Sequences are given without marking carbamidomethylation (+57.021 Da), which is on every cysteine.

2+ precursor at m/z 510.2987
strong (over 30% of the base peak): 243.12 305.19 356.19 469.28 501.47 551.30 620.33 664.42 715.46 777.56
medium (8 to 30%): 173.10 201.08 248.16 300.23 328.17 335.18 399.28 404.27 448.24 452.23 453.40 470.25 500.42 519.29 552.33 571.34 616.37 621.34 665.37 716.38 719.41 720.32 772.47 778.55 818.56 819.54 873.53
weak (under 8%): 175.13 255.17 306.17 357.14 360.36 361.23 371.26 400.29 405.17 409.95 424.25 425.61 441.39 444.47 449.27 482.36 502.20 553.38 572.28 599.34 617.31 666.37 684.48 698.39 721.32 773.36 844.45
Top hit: GGQILFVGTK (99%)
Chemical formula: C47H78N12O13
Error: +1.7 ppm
Cleavages seen: 8 of 9
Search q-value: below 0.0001
Source protein: Small ribosomal subunit protein uS2 (rpsB, U1FGR2)
Location: 64-73
Residues whose order the peaks leave open: none
What each peak is: 243.12 [b3], 248.16 [y2], 305.19 [y3], 328.17 [a4], 356.19 [b4], 357.14 [b4 M+1], 404.27 [y4], 405.17 [y4 M+1], 441.39 [a5], 452.23 [b5-NH3], 453.40 [y8^2], 469.28 [b5], 470.25 [b5 M+1], 501.47 [precursor-H2O^2], 551.30 [y5], 552.33 [y5 M+1], 599.34 [b6-NH3], 616.37 [b6], 617.31 [b6 M+1], 664.42 [y6], 665.37 [y6 M+1], 698.39 [b7-NH3], 715.46 [b7], 716.38 [b7 M+1], 772.47 [b8], 773.36 [b8 M+1], 777.56 [y7], 778.55 [y7 M+1], 873.53 [b9]

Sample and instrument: Source species: Cutibacterium granulosum DSM 20700. Protein cleavage by trypsin. The measurements used Orbitrap Fusion Lumos as the mass spectrometer and CID for fragmentation. The fragment scans are low resolution (about ±0.5 m/z).